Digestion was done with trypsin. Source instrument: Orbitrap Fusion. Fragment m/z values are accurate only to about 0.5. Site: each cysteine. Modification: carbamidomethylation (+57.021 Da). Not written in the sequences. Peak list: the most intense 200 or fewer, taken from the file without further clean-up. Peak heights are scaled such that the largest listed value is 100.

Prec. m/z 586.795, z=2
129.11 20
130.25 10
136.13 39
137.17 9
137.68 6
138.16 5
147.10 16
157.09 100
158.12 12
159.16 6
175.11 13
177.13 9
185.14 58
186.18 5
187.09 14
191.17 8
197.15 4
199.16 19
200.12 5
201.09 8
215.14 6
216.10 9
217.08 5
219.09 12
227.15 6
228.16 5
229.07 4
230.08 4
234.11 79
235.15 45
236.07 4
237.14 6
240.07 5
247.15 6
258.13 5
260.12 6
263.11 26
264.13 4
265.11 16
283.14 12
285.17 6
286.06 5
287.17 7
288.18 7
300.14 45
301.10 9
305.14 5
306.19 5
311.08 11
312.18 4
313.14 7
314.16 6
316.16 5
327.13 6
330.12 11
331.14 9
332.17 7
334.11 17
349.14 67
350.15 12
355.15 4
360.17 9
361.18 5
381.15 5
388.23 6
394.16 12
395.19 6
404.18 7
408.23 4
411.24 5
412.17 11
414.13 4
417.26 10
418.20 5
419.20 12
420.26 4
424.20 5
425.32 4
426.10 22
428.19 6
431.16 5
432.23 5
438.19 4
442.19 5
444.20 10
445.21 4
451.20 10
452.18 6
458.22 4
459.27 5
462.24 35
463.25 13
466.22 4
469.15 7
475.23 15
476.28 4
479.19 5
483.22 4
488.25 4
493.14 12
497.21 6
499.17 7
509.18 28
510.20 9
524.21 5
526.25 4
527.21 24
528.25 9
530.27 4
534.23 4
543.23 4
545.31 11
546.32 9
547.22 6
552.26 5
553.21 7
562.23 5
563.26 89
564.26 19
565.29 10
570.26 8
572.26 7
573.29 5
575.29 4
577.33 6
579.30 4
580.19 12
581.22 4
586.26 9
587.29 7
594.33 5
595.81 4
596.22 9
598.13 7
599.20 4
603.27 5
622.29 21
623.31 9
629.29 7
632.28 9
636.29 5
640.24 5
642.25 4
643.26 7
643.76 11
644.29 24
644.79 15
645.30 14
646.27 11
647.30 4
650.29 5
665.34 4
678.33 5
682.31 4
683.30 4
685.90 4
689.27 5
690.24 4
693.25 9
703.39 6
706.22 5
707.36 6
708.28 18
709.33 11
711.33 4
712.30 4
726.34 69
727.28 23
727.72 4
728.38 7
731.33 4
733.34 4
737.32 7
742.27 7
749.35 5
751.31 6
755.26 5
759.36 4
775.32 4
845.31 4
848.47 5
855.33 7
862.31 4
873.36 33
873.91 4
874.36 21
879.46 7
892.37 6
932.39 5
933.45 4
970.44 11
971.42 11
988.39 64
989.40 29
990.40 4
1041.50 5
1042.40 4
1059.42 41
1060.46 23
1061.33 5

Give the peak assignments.
147.10: y1+ +K
234.11: y2+ +S
349.14: y3+ +D
462.24: y4+ +I
563.26: y5+ +T
726.34: y6+ +Y
873.36: y7+ +F
988.39: y8+ +D
1059.42: y9+ +A
185.14: b2+ +LA
300.14: b3+ +D
711.33: b6+ +FYT
129.11: y1-H2O+
216.10: y2-H2O+
444.20: y4-H2O+
545.31: y5-H2O+
708.28: y6-H2O+
970.44: y8-H2O+
1041.50: y9-H2O+
693.25: b6-H2O+
157.09: a2+
419.20: a4+
136.13: immonium Y
350.15: y3+ iso1
463.25: y4+ iso1
564.26: y5+ iso1
727.28: y6+ iso1
989.40: y8+ iso1
1060.46: y9+ iso1

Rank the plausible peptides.
* LADFYTIDSK - almost certain